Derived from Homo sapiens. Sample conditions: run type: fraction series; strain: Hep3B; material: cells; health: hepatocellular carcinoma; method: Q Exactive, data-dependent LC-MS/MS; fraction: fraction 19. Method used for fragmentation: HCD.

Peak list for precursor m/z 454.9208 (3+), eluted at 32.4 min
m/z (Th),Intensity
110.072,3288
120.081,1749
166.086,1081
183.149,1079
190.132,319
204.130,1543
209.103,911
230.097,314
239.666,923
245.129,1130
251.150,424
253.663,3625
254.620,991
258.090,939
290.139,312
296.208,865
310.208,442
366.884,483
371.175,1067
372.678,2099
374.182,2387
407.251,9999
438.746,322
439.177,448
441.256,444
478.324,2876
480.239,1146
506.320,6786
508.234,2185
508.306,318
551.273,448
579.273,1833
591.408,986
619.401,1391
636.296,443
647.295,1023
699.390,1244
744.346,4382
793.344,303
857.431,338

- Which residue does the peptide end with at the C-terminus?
  F = phenylalanine.

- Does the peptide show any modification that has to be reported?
  Yes, modified as follows: carbamidomethylation on C7.

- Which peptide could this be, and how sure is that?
  RLHVLPC(+57.02)LHAF
Confidence: confident

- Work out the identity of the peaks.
  407.251 [b3], 506.320 [b4], 744.346 [y6], 253.663 [b4^2], 110.072 [imm H], 478.324 [a4], 374.182 [y3], 508.234 [int(PC(+57.02)LH)], 372.678 [y6^2], 579.273 [int(PC(+57.02)LHA)], 120.081 [imm F], 204.130 [b3^2], 619.401 [b5], 166.086 [y1], 371.175 [int(LPC(+57.02))], 647.295 [y5], 591.408 [a5], 258.090 [int(PC(+57.02))], 209.103 [int(HA)], 310.208 [b5^2], 251.150 [int(LH)], 857.431 [y7], 438.746 [b7^2], 230.097 [int(PC(+57.02)-CO)]

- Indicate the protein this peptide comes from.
  E3 ubiquitin-protein ligase TRIM71 (TRIM71, Q2Q1W2), residues 55 to 65.

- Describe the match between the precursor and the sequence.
  The calculated value is m/z 454.9203, and the resulting error is +1.1 ppm.

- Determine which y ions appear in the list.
  y1, y3, y5, y6 and y7.